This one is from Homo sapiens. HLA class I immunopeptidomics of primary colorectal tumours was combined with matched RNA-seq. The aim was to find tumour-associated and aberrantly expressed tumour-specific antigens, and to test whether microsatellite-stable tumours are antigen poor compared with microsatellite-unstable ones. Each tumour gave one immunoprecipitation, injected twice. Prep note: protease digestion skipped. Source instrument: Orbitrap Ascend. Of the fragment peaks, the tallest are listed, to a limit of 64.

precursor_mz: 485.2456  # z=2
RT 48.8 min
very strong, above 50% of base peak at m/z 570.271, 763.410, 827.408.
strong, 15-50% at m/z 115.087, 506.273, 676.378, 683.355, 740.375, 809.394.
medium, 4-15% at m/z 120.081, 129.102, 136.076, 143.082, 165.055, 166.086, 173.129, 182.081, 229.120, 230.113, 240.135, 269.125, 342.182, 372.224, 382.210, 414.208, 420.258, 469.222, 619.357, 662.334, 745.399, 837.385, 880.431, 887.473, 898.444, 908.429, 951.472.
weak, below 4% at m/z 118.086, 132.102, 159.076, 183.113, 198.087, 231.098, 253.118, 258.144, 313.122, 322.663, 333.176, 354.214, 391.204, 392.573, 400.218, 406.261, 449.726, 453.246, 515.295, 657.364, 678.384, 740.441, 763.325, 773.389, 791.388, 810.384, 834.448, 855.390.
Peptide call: AASGLTRM[+15.9949]F - 0.99
PTMs: oxidation on M8; Formula: C41H68N12O13S; Calculated mass: 968.4750 Da; Share of listed intensity explained: 76%; Cleavages seen: 8 of 8; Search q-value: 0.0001; Taxon: Homo sapiens; Neutral mass: 968.477 Da; Order taken from the database: none
Ion assignments: 166.086: y1, 313.122: y2, 469.222: y3, 570.271: y4, 683.355: y5, 342.182: y5 2+, 740.375: y6, 827.408: y7, 414.208: y7 2+, 898.444: y8, 449.726: y8 2+, 143.082: b2, 230.113: b3, 400.218: b5, 657.364: b7, 506.273: y4-CH4SO, 619.357: y5-CH4SO, 333.176: y5-H2O 2+, 676.378: y6-CH4SO, 763.410: y7-CH4SO, 809.394: y7-H2O, 810.384: y7-NH3, 834.448: y8-CH4SO, 880.431: y8-H2O, 269.125: b4-H2O, 382.210: b5-H2O, 115.087: a2, 372.224: a5, 453.246: prec-CH4SO 2+, 159.076: internal AS, 240.135: internal SGL-H2O, 258.144: internal SGL, 120.081: immonium F